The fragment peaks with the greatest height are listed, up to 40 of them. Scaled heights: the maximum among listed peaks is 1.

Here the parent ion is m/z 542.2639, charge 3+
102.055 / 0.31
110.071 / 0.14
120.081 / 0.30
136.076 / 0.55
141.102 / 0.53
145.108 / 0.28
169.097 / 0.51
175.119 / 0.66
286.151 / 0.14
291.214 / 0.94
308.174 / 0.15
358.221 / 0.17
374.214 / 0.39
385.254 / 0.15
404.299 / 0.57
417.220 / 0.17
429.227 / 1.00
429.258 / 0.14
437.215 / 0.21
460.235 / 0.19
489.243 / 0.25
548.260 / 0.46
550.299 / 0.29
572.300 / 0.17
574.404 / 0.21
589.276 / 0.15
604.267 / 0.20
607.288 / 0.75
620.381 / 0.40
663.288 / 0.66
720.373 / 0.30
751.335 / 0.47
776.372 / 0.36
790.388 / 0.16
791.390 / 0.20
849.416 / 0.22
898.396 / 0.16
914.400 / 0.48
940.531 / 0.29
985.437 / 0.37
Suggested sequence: (itraq4)-TMTELEIDMNQR - confident
Modified residues: an iTRAQ 4-plex tag on the N-terminus; Theoretical neutral mass: 1623.7718 Da; Mass error: -1.2 ppm; From protein: Ubiquitin carboxyl-terminal hydrolase 5 (Usp5, P56399); Protein's organism: Mus musculus
Assigned peaks: 102.055 (imm(E)), 145.108 (cleaved tag), 175.119 (y1), 286.151 (y2-NH3), 417.220 (y3), 460.235 (b3-H2O), 548.260 (y4), 589.276 (b4-H2O), 607.288 (b4), 663.288 (y5), 720.373 (b5), 776.372 (y6), 849.416 (b6)

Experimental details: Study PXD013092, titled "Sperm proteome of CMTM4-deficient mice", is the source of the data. Species of origin: Mus musculus. Recorded for this sample: material: sperm; itraq mix: Cmtm4 knockout and wild type. Protein digestion was performed with trypsin. These spectra were measured on Q Exactive.